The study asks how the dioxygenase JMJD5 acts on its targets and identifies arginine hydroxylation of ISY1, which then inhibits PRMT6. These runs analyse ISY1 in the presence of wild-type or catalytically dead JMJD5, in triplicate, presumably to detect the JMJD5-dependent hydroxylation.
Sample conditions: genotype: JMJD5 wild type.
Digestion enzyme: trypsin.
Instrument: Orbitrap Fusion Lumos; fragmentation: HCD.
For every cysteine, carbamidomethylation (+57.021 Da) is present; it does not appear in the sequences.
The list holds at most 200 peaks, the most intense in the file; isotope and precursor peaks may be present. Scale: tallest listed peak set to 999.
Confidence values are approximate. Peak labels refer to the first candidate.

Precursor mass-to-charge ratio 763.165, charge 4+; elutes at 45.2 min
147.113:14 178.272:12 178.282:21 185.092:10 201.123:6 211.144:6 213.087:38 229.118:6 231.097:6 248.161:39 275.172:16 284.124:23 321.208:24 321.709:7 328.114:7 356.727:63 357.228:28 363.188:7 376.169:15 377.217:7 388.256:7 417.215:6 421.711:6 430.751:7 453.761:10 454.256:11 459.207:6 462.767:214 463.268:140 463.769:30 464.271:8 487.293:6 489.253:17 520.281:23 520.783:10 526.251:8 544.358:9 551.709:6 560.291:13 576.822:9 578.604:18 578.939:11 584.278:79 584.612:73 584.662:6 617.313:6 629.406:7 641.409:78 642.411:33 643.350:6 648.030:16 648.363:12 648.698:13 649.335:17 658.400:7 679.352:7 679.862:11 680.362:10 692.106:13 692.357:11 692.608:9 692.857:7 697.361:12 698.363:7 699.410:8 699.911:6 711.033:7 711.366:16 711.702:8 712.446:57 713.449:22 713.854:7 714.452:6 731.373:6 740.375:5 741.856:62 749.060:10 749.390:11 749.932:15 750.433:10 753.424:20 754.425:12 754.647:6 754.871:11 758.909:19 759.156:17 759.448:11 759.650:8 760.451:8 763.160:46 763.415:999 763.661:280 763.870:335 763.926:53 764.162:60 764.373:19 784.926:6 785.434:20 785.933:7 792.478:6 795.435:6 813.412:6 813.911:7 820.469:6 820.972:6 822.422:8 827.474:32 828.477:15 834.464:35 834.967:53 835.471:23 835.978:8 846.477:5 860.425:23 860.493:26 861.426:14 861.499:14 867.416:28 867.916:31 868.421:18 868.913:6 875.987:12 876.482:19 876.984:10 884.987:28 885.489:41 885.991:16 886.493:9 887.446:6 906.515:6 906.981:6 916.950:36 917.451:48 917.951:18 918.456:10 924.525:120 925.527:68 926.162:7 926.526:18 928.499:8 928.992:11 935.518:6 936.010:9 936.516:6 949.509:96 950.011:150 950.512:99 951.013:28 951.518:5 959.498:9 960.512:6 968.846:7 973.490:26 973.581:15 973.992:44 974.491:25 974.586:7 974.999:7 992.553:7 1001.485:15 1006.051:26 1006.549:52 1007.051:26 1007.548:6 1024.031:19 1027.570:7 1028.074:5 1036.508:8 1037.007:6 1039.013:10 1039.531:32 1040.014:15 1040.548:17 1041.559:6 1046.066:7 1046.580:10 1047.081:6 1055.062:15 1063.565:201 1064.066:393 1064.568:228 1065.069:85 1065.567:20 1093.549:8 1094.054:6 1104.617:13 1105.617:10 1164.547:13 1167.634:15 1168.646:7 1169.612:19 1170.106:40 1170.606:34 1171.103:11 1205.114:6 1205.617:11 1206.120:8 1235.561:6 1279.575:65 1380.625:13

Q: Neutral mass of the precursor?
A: The value is 3048.631 Da, the product of (m/z − 1.00728) and 4.

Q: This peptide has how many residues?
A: The peptide is 27 residues long.

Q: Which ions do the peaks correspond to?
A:
147.113	y1
275.172	y2
544.358	y4
641.409	y5
321.208	y5++
712.446	y6
356.727	y6++
827.474	y7
924.525	y8
462.767	y8++
520.281	y9++
576.822	y10++
846.477	y15++
885.489	y24+++
697.361	b6
860.425	b7
959.498	b8
679.862	b12++
784.926	b14++
834.464	b15++
884.987	b16++
949.509	b17++
1006.051	b18++
1063.565	b19++
1169.612	b21++
1205.114	b22++
906.515	y8-H2O
453.761	y8-H2O++
454.256	y8-NH3++
679.352	b6-H2O
421.711	b7-H2O++
875.987	b16-H2O++
876.482	b16-NH3++
758.909	p-NH3++++
185.092	internal DP-CO
201.123	internal VT
211.144	internal PL
213.087	internal DP
229.118	internal LD
231.097	internal TE
284.124	internal PDA
328.114	internal DPD
459.207	internal TELD
321.709	y5++ M+1
357.228	y6++ M+1
463.268	y8++ M+1
463.769	y8++ M+2
464.271	y8++ M+3
520.783	y9++ M+1
642.411	y5 M+1
680.362	b12++ M+1
698.363	b6 M+1
713.449	y6 M+1
714.452	y6 M+2
759.156	p-NH3++++ M+1
828.477	y7 M+1
834.967	b15++ M+1
835.471	b15++ M+2
835.978	b15++ M+3
861.426	b7 M+1
876.984	b16-NH3++ M+1
925.527	y8 M+1
926.526	y8 M+2
950.011	b17++ M+1
950.512	b17++ M+2
951.013	b17++ M+3
1006.549	b18++ M+1
1007.051	b18++ M+2
1007.548	b18++ M+3
1064.066	b19++ M+1
1064.568	b19++ M+2
1065.069	b19++ M+3
1170.106	b21++ M+1
1170.606	b21++ M+2
1171.103	b21++ M+3
1205.617	b22++ M+1
1206.120	b22++ M+2

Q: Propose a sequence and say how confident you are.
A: [-17.0265]-QRQLTSYVGSVRPLVTELDPDAPIRQK (99%)

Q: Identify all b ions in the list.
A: b6, b7, b8, b12, b14, b15, b16, b17, b18, b19, b21 and b22.

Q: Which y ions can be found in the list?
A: y1, y2, y4, y5, y6, y7, y8, y9, y10, y15 and y24.

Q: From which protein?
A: Nuclear pore complex protein Nup107 (NUP107, P57740, Homo sapiens), residues 306 to 332.